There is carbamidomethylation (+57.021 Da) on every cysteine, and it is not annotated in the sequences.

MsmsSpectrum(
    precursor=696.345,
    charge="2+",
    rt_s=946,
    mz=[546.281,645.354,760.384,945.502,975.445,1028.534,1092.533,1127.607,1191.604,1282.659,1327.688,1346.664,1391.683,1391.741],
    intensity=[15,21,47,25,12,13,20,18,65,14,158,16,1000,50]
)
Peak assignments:
- 546.281: y4
- 645.354: y5
- 975.445: b9
- 1391.683: parent
Top hit: SSLMQAEVEELR
Estimated confidence: 90%
Next best: none
Calculated monoisotopic mass: 1390.6762 Da
Backbone bonds with an ion: 3 of 11
Observed mass: 1390.675 Da
Stretches of unproven order: S1-E7, E10-R12

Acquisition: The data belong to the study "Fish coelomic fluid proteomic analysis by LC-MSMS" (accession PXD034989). Sample details: organism: Oncorhynchus mykiss. Peptides were generated by digestion with trypsin. The experiment used timsTOF Pro as its mass spectrometer.